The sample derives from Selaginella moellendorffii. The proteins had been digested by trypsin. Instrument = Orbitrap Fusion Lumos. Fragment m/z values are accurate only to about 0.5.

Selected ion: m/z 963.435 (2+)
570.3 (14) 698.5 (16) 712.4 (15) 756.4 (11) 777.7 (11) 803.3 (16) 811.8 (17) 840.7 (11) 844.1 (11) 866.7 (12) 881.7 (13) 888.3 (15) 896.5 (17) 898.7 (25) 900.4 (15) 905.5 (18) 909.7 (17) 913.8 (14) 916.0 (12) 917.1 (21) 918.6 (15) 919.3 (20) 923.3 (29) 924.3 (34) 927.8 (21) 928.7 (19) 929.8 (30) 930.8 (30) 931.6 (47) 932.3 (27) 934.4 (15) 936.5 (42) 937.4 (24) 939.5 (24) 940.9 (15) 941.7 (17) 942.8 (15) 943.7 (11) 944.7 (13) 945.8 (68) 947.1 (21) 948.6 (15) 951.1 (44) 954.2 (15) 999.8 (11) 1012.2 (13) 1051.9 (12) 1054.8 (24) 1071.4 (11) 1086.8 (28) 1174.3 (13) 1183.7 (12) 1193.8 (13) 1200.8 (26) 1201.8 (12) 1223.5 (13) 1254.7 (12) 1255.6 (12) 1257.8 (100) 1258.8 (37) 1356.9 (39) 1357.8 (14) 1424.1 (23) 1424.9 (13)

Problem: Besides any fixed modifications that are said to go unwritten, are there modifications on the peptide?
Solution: Yes, it has oxidation on M1 and oxidation on M15.

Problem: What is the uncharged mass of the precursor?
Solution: Taking the proton mass 1.00728 off the m/z and then multiplying by 2 gives 1924.855 Da.

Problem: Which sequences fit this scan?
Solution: M[Oxidation]SSTFVGNSTSIQEM[Oxidation]FK
Chance of being right: 99%
Alternatives: -

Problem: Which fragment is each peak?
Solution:
570.3	b5 or y4
698.5	y5
803.3	y14++
811.8	y6
840.7	b8
898.7	y7
909.7	b9-H2O
999.8	y8
1086.8	y9
1200.8	y10
1201.8	y10 13C
1257.8	y11
1258.8	y11 13C
1356.9	y12
1357.8	y12 13C

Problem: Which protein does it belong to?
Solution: Tubulin beta chain (SELMODRAFT_183654, D8QX25), residues 363 to 379.

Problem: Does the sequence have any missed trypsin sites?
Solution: Zero.